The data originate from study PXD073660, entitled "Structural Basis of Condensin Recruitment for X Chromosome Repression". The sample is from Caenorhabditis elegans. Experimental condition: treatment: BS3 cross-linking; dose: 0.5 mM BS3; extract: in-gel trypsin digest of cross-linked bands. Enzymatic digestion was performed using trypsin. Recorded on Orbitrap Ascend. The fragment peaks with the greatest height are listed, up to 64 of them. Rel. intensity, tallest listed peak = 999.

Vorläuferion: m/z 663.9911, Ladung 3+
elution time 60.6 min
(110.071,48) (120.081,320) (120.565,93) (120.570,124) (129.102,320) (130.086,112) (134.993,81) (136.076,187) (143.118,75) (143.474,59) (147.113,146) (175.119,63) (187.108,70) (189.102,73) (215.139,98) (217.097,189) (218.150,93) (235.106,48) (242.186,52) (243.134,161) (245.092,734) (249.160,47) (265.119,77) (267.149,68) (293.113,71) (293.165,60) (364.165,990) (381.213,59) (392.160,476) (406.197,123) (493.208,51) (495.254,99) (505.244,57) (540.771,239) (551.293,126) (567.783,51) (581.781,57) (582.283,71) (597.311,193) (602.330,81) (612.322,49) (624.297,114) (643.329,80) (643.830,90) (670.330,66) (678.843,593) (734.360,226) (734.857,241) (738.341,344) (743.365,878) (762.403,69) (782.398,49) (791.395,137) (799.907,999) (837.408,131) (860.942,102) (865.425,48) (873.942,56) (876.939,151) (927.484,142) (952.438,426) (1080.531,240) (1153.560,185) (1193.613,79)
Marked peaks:
m/z 799.907: y13++
m/z 364.165: a3+
m/z 743.365: y12++
m/z 245.092: b2+
m/z 678.843: y11++
m/z 392.160: b3+
m/z 952.438: y8+
m/z 738.341: y6+
m/z 120.081: imm(F)
m/z 129.102: y1-H2O+
m/z 734.857: y12-NH3++
m/z 1080.531: y9+
m/z 540.771: y9++
m/z 734.360: y12-H2O++
m/z 597.311: y10++
m/z 217.097: a2+
m/z 136.076: imm(Y)
m/z 1153.560: b9+
m/z 243.134: int(IE)
m/z 147.113: y1+
m/z 791.395: y13-NH3++
m/z 837.408: y7+
m/z 406.197: int(IEY)
m/z 624.297: y5+
m/z 130.086: y1-NH3+
m/z 495.254: y4+
m/z 215.139: int(IE-CO)
m/z 218.150: y2+
m/z 1193.613: y10+
m/z 265.119: int(EY-CO)
m/z 293.113: int(EY)
m/z 670.330: y11-NH3++
m/z 381.213: y3+
m/z 505.244: b4+
m/z 242.186: int(LK)
m/z 235.106: int(YA)
Proposed peptide: D(-h2o)FFIEYLKDVNENYAK
How sure: strong
PTMs: dehydration on D1 | Calculated mass: 1988.9520 Da | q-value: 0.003